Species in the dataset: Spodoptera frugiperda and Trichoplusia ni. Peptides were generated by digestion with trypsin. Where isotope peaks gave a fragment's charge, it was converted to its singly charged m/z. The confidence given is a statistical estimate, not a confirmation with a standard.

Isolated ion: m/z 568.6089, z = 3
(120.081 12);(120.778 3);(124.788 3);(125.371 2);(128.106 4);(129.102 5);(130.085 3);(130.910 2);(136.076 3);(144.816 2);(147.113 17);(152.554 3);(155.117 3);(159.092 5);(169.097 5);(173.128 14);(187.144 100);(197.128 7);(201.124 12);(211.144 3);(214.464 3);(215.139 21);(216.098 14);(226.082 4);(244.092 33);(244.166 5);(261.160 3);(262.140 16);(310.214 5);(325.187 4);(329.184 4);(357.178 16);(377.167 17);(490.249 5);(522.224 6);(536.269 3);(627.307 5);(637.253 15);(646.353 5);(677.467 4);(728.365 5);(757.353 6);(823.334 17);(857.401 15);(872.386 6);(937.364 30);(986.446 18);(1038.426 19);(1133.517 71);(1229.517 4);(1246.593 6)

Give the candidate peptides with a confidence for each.
TLNEIFEETHLN[+0.9840]DK (confident)

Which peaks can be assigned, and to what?
120.081 [F immonium], 129.102 [y1-H2O], 130.085 [y1-NH3], 147.113 [y1], 187.144 [a2], 197.128 [b2-H2O], 215.139 [b2], 216.098 [internal NE-CO], 226.082 [internal NE-H2O], 244.092 [internal NE], 261.160 [internal IF], 262.140 [y2], 329.184 [b3], 357.178 [internal LNE], 377.167 [y3], 490.249 [y4], 627.307 [y5], 728.365 [y6], 857.401 [y7], 986.446 [y8], 1133.517 [y9], 1246.593 [y10]